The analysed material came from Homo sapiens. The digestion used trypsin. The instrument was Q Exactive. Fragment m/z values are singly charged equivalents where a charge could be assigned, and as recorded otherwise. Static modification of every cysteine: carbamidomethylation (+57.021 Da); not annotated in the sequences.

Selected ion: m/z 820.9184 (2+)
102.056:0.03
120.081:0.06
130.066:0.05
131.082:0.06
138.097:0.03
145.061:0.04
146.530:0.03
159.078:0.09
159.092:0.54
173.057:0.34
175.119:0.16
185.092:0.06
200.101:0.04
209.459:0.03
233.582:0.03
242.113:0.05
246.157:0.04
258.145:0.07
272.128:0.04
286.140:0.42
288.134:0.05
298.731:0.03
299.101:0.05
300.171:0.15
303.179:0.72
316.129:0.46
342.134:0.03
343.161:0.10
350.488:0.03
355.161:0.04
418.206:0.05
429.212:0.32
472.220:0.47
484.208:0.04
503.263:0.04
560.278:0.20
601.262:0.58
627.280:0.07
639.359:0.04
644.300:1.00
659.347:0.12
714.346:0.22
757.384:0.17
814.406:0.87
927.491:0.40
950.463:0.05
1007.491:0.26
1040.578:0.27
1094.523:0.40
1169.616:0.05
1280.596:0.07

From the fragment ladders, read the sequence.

Charge 2+ and m/z 820.9184 put the neutral mass of the precursor at 1639.822 Da.

y series, reading in from the C-terminus, initial value water plus a proton (19.018):
y1 175.119: +156.101 = R
y2 303.179: +128.060 = Q
y3 418.206: +115.027 = D
y5 644.300: +226.094 = possibly E + P
y6 757.384: +113.084 = L/I
y7 814.406: +57.022 = G
y8 927.491: +113.085 = L/I
y9 1040.578: +113.087 = L/I
y10 1169.616: +129.038 = E
Whole peptide (MH+) minus the last y ion: 471.21 = residues not identified by this step

b ladder from the N-terminus, baseline proton = 1.007:
b? 173.057: +172.050 = possibly D + G
b? 286.140: +113.083 = L/I
b? 472.220: +186.080 = W
b? 601.262: +129.042 = E
b? 714.346: +113.084 = L/I

These singly charged ions give only part of the sequence: [172.050]LWELLGL[226.094]DQR. L is written for L/I.

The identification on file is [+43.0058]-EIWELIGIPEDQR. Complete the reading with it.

172.050 Da is [+43.0058]-E, whose residues add up to 172.048.
226.094 Da is PE, whose residues add up to 226.095.
Peptide mass: 1639.821 Da (calculated).

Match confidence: very likely
Explained peaks: 102.056 imm E, 145.061 a(1), 159.092 imm W, 173.057 b(1), 175.119 y(1), 258.145 a(2), 286.140 b(2), 288.134 int WE-CO, 300.171 int IW, 303.179 y(2), 316.129 int WE, 418.206 y(3), 429.212 int IWE, 472.220 b(3), 601.262 b(4), 627.280 y(5)-NH3, 644.300 y(5), 714.346 b(5), 757.384 y(6), 814.406 y(7), 927.491 y(8), 1040.578 y(9), 1169.616 y(10)